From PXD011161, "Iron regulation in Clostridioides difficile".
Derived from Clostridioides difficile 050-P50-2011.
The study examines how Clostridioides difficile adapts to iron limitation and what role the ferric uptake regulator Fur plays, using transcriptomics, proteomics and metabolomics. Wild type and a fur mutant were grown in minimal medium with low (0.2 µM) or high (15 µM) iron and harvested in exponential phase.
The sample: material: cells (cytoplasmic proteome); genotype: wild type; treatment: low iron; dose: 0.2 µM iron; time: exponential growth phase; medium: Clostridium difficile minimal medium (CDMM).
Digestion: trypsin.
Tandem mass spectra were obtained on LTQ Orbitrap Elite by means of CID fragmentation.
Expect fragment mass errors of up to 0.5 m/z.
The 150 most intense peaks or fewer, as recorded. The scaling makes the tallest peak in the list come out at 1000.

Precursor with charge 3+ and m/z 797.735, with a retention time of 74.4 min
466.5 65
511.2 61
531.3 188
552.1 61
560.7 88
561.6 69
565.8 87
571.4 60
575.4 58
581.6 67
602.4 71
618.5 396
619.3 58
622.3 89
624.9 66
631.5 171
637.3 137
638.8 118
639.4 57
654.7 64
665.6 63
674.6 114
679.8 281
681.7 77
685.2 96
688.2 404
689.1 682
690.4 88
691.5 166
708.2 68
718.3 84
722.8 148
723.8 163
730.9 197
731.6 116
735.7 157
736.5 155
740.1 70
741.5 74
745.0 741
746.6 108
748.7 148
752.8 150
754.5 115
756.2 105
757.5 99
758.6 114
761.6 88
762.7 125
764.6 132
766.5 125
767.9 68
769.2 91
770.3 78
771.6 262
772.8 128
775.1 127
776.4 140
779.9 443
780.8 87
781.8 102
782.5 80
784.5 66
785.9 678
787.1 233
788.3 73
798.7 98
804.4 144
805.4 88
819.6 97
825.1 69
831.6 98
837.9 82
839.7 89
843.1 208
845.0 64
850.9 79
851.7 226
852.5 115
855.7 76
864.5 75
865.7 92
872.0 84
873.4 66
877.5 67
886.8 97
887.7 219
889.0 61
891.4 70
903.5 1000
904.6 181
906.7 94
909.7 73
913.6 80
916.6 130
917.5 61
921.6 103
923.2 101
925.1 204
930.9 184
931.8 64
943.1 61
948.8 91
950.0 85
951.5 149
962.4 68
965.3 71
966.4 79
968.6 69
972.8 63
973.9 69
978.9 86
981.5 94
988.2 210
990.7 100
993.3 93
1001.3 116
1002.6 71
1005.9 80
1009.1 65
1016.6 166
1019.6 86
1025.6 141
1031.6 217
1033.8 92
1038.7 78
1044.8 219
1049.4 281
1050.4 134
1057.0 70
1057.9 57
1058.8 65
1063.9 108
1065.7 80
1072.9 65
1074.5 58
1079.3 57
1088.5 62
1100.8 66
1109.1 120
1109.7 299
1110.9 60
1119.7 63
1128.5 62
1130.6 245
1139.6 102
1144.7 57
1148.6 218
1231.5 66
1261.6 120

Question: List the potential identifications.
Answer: FM(+15.99)LDDKPDAVINIVDASNIER 99%

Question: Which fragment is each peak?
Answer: 531.3 [y4] | 565.8 [y10++ or b10-H2O++] | 618.5 [y5] | 619.3 [y5 13C] | 622.3 [y11++ or b11-H2O++] | 631.5 [b11++] | 688.2 [b12++] | 745.0 [b13++] | 804.4 [y7] | 805.4 [y7 13C] | 877.5 [y16++] | 887.7 [b16++] | 903.5 [y8] | 904.6 [y8 13C] | 988.2 [b18++] | 1016.6 [y9] | 1044.8 [b19++] | 1109.1 [b20++] | 1130.6 [y10] | 1148.6 [b10] | 1261.6 [b11]

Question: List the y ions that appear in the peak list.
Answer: y4, y5, y7, y8, y9, y10 and y16.

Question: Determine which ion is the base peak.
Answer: m/z 903.5 is due to y8, that is, the last 8 residues (VDASNIER), charge 1+.

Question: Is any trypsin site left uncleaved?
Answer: No missed sites.

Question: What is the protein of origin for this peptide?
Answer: Ferrous iron transport protein B (feoB1, A0AAX3GWW5), residues 74 to 94; number of other genes with the same peptide: 2.